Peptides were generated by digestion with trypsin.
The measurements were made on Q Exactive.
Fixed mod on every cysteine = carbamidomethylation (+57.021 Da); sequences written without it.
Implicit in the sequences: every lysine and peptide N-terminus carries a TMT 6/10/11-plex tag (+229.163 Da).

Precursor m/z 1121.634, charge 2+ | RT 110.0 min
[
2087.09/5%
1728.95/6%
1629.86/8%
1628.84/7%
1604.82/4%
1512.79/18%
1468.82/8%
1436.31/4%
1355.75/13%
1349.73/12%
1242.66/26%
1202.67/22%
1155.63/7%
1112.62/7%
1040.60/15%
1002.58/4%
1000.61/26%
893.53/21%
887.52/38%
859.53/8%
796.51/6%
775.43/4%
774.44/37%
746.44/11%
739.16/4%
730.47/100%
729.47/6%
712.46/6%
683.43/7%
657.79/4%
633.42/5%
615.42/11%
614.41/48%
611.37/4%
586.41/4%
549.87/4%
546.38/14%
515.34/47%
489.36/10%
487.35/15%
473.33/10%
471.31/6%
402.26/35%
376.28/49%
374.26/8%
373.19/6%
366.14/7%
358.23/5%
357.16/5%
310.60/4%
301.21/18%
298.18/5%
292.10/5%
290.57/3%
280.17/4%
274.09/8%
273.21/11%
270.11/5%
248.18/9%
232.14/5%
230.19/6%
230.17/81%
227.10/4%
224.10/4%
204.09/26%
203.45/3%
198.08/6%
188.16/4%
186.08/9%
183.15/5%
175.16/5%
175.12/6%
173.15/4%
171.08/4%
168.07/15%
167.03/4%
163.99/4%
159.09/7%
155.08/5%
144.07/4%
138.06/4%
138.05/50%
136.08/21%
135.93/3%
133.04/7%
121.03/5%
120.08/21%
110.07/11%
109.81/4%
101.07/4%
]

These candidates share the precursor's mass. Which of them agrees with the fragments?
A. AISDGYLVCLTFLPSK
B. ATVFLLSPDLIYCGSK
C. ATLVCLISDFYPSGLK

C.

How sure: 99%
What each peak is: 120.08 is imm(F), 133.04 is imm(C(cam)), 136.08 is imm(Y), 230.17 is whole tag, 273.21 is a1, 301.21 is b1, 373.19 is LVC internal, 374.26 is a2, 376.28 is y1, 402.26 is b2, 487.35 is a3, 489.36 is y2, 515.34 is b3, 546.38 is y3, 586.41 is a4, 614.41 is b4, 633.42 is y4, 712.46 is y5-H2O, 730.47 is y5, 746.44 is a5, 774.44 is b5, 859.53 is a6, 887.52 is b6, 893.53 is y6, 1000.61 is b7, 1040.60 is y7, 1112.62 is precursor-H2O 2+, 1155.63 is y8, 1202.67 is b9, 1242.66 is y9, 1349.73 is b10, 1355.75 is y10, 1468.82 is y11, 1512.79 is b11, 1628.84 is y12